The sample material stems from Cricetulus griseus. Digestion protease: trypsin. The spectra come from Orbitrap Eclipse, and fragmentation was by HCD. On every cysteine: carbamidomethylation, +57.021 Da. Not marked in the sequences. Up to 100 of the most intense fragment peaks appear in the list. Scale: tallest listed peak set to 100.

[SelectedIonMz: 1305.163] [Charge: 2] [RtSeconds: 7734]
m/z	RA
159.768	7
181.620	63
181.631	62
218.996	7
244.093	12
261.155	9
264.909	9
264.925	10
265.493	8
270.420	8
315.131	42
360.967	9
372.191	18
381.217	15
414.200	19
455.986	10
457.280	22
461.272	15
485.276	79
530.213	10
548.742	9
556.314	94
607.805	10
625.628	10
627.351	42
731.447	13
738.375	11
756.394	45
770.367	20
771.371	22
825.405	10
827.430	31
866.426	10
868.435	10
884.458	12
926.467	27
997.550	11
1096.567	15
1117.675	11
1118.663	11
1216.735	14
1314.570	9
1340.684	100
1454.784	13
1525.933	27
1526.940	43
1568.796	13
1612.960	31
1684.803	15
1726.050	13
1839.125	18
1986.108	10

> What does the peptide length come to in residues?
It contains 25 residues.

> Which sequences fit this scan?
[Gln->pyro-Glu]-QFLLAAEAVDDIPFGITSNSGVFSK
Reliability: near certain, 99%

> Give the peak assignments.
mz,ion
372.191,b3
381.217,y3
457.280,a4
485.276,b4
556.314,b5
627.351,b6
738.375,y7
756.394,b7
825.405,y8
827.430,b8
926.467,y9
1096.567,y11
1340.684,y13
1568.796,y15
Apparently also in the isolation window: DQAVENILLSPLVVVSSLGLVSLGGK [z=2] - b2 244.093, y3 261.155, b3 315.131, b4 414.200, y5 461.272, b7 770.367